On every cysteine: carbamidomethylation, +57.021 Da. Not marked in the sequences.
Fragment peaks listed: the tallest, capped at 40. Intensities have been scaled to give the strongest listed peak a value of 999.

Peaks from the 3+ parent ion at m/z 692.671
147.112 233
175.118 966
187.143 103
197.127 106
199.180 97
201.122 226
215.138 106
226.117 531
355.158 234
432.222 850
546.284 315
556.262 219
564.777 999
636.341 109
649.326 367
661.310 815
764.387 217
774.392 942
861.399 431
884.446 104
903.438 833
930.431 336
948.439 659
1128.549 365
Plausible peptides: {"LRM[Oxidation]EIDSSPQEIDELER": 0.90}
Elemental formula: C85H142N24O34S; Theoretical neutral mass: 2074.9841 Da; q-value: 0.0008; Neutral mass: 2074.991 Da
Fragment annotation:
175.118  y1
226.117  int. PQ
355.158  int. PQE
546.284  y4
556.262  y9-NH3++
564.777  y9++
661.310  y5
861.399  b7
884.446  b8-CH4SO
903.438  y7
930.431  b8-H2O
948.439  b8
1128.549  y9

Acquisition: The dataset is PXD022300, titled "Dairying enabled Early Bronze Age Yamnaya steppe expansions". Sample conditions: organism: Homo sapiens; material: dental calculus (ancient). Enzymatic digestion was performed using trypsin. MS instrument: Q Exactive HF.